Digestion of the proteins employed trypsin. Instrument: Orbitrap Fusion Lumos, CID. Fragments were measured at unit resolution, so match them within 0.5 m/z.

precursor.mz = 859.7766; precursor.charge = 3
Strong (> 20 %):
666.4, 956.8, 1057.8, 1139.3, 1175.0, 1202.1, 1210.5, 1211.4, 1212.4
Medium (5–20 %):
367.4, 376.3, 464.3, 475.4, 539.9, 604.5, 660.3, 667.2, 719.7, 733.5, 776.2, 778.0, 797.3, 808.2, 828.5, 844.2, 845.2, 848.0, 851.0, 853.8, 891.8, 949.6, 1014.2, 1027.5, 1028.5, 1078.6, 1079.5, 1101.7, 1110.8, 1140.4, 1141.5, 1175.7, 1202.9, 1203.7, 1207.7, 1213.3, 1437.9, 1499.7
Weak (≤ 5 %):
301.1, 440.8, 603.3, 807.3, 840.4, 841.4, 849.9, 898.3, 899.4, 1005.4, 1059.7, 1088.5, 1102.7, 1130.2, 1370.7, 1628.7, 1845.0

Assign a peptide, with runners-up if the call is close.
[TMT6plex]-AYSDMTELTEEESEK[TMT6plex]K[TMT6plex]
Confidence in the match: 99%
Other possibilities: none in contention

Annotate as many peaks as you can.
376.3 (y1), 733.5 (y2), 367.4 (y2++), 949.6 (y4), 475.4 (y4++), 1078.6 (y5), 539.9 (y5++), 1207.7 (y6), 604.5 (y6++), 1437.9 (y8), 719.7 (y8++), 776.2 (y9++), 840.4 (y10++), 956.8 (y12++), 1014.2 (y13++), 1057.8 (y14++), 1139.3 (y15++), 301.1 (b1), 464.3 (b2), 666.4 (b4), 797.3 (b5), 898.3 (b6), 1027.5 (b7), 1370.7 (b10), 1499.7 (b11), 1628.7 (b12), 1845.0 (b14), 1101.7 (b15++), 1130.2 (y15-H2O++), 853.8 (p-H2O+++), 667.2 (b4 M+1), 1028.5 (b7 M+1)